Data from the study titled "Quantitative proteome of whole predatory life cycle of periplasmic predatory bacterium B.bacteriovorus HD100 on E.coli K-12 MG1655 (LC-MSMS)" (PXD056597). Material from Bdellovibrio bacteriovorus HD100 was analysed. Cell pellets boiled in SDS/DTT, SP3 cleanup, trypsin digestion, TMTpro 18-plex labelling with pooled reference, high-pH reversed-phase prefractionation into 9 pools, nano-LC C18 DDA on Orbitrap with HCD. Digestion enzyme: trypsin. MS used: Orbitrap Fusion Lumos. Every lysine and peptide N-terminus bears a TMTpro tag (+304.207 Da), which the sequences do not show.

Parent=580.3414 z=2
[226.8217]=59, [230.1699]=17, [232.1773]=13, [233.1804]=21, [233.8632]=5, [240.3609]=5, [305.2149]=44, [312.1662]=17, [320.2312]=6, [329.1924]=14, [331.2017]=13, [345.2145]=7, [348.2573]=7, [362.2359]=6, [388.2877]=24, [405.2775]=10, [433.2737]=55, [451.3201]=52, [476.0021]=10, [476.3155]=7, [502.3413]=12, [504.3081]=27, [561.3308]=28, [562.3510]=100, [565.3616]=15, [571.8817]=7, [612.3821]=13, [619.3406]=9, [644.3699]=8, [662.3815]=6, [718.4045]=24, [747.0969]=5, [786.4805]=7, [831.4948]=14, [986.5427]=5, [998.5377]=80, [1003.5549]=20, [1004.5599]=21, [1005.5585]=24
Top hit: NEAVLPGR (confidence 90%)
Mods: only the fixed ones | Formula: C44[13C]7H87N13[15N]2O15 | Calculated mass: 1158.6682 Da | Error: +0.1 ppm | Bonds covered: 4 of 7 | Protein: Phosphate-binding protein (pstS, Q6MMH3) | Taxon: Bdellovibrio bacteriovorus | Stretches of unproven order: N1-E2, P6-R8
Ions assigned:
| m/z | ion |
|---|---|
| 305.2149 | cleaved tag |
| 312.1662 | y(3)-NH3 |
| 329.1924 | y(3) |
| 612.3821 | y(6) |
| 619.3406 | b(3) |
| 718.4045 | b(4) |
| 831.4948 | b(5) |